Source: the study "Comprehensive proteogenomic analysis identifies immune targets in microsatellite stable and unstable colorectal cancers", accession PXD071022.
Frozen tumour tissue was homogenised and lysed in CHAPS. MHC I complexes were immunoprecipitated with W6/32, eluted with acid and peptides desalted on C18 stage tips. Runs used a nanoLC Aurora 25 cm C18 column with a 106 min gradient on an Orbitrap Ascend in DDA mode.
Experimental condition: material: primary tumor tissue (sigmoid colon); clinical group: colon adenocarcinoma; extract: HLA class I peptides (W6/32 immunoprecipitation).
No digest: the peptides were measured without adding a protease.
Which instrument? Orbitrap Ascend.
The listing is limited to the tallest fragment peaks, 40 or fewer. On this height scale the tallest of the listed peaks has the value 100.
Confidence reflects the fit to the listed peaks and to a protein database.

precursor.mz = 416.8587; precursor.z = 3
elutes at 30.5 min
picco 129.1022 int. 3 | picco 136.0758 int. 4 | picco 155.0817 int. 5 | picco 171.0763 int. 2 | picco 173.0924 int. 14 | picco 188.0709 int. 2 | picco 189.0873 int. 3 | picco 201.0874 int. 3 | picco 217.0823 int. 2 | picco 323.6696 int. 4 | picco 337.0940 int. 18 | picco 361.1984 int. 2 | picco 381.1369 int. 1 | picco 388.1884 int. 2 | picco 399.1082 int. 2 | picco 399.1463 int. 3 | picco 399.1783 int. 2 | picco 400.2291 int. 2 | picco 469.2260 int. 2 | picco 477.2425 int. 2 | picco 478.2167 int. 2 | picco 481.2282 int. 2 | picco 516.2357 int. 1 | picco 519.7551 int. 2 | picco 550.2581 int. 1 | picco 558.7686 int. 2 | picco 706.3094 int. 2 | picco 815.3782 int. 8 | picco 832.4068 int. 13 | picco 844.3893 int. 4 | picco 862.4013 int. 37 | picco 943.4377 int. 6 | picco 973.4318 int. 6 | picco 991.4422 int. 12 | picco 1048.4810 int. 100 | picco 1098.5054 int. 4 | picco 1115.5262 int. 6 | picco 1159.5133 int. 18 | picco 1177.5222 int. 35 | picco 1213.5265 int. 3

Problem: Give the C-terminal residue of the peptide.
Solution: Tryptophan, symbol W.

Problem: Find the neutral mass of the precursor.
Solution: It is 1247.554 Da, since (m/z − 1.00728) × 3 gives that value.

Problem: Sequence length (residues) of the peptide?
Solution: 10 residues in total.

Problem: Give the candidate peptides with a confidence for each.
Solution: AESEGERERW
Probability: 99%
Not ruled out: nothing close

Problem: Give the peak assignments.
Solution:
y8	1048.4810
y9	1177.5222
y9-H2O	1159.5133
a2	173.0924
y6	832.4068
y6-NH3	815.3782
y7-H2O	943.4377
b2	201.0874
ES-CO internal	189.0873
y7(2+)	481.2282
ES internal	217.0823
y2	361.1984
y8-NH3(2+)	516.2357